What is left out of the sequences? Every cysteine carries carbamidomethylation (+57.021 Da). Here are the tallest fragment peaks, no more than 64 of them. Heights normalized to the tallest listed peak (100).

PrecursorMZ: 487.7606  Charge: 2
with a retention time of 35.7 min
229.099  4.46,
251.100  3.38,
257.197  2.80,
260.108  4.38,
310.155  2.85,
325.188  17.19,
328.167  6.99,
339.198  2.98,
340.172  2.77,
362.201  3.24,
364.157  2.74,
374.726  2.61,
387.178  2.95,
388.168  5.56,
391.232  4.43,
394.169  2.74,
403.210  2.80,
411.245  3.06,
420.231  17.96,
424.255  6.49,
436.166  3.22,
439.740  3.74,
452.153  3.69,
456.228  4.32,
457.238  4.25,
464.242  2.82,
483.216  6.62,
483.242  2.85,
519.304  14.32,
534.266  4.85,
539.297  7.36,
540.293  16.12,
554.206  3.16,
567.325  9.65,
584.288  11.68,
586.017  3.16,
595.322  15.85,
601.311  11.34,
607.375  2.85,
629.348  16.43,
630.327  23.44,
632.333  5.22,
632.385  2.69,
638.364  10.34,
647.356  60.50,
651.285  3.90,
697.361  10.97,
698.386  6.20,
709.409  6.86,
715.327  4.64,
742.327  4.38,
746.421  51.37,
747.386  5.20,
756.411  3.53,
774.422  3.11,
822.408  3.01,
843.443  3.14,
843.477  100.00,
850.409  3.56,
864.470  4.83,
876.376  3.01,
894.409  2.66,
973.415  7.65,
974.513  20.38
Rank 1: MPVQVCIK
Confidence in the match: very high
PTMs: only the fixed ones; Precursor mass error: -2.3 ppm; Share of listed intensity explained: 59%; Backbone bonds with an ion: 6 of 7; Order not fixed by the main ion series: I7-K8
Assigned peaks: b2+ 229.10 | int(VC) 260.11 | b3-H2O+ 310.16 | int(PVQ) 325.19 | b3+ 328.17 | int(QVC) 388.17 | y3+ 420.23 | int(PVQV) 424.26 | b4+ 456.23 | y4+ 519.30 | int(PVQVC) 584.29 | y5-NH3+ 630.33 | y5+ 647.36 | b6+ 715.33 | y6+ 746.42 | y7+ 843.48 | precursor+ 974.51

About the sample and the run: Source organism: Adineta vaga. Sample conditions: material: whole animal soluble protein extract. The peptides result from digestion with trypsin. Analysis was carried out on timsTOF Pro.